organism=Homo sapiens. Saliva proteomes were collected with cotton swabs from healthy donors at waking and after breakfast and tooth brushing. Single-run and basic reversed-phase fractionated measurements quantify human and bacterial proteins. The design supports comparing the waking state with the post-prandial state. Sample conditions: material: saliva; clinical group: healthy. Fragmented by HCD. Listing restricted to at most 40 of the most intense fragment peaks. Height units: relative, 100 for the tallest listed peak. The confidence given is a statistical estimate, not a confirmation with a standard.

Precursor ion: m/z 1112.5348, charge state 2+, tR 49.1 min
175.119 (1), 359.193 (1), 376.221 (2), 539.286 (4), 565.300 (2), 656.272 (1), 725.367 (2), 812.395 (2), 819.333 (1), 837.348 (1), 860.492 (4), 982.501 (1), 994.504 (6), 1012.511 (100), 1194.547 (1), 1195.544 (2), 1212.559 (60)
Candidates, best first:
- (ac)-EEIAQRSRAEAESWYQTK (0.90)
Modified residues: acetylation on the N-terminus
Chemical formula: C95H146N28O34
Error: -0.3 ppm
Backbone bonds with an ion: 5 of 17
Residues whose order the peaks leave open: E1-R8, A9-E12, Q16-K18
Peak assignments:
359.193  y3-NH3
376.221  y3
539.286  y4
725.367  y5
812.395  y6
994.504  b8-H2O
1194.547  y10-H2O
1195.544  y10-NH3
1212.559  y10